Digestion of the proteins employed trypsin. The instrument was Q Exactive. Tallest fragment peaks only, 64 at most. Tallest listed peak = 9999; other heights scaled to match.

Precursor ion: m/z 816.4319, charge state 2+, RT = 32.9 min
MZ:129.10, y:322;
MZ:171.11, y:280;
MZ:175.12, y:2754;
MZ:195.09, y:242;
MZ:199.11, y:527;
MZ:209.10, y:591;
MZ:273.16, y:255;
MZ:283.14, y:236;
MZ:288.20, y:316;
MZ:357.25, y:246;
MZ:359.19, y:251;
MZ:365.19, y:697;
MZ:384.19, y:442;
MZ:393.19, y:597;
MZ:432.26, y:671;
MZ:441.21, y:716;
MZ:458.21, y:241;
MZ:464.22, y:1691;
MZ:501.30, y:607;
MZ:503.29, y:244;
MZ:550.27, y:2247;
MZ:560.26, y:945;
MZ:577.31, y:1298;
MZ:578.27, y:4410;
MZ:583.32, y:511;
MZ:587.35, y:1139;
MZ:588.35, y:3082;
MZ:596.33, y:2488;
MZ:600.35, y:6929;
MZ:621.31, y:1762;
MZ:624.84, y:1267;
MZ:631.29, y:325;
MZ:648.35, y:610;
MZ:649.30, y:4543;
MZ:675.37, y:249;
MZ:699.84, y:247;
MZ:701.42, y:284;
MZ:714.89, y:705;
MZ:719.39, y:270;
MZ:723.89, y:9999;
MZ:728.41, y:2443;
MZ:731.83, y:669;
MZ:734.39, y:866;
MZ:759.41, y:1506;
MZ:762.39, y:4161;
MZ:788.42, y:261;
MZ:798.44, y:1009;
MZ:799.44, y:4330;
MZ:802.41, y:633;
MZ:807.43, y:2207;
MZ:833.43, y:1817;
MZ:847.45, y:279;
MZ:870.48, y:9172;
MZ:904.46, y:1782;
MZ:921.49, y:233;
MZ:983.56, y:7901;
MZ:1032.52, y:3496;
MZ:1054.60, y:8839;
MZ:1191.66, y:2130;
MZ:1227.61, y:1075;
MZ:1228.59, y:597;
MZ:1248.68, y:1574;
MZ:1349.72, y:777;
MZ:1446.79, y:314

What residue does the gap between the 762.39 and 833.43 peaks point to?
Between the peaks lies a gap of 71.04, matching alanine (A), for which the residue mass is 71.04.

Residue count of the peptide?
The peptide has 18 residues.

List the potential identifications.
GGAPTGHAIAAQPAGSIR
Est. probability: 99%
Other possibilities: -

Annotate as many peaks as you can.
int. PT-CO (171.11); y1 (175.12); int. GH (195.09); int. PT (199.11); int. HA (209.10); b4 (283.14); y2 (288.20); b5 (384.19); int. PTGH (393.19); y4 (432.26); b6 (441.21); int. PTGHA (464.22); y5 (503.29); a7 (550.27); b7-H2O (560.26); int. PTGHAI (577.31); b7 (578.27); y6-NH3 (583.32); y12 2+ (596.33); y6 (600.35); a8 (621.31); y13 2+ (624.84); b8-H2O (631.29); b8 (649.30); y14 2+ (675.37); y15-H2O 2+ (714.89); y15 2+ (723.89); y7 (728.41); a9 (734.39); y16 2+ (759.41); b9 (762.39); y8 (799.44); p-H2O 2+ (807.43); b10 (833.43); y9 (870.48); b11 (904.46); y10 (983.56); b12 (1032.52); y11 (1054.60); y12 (1191.66); y13 (1248.68); y14 (1349.72); y15 (1446.79)

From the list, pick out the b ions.
b4, b5, b6, b7, b8, b9, b10, b11 and b12.

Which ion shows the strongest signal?
Ion y15 2+ is the peak at m/z 723.89: the last 15 residues (PTGHAIAAQPAGSIR), charge 2+.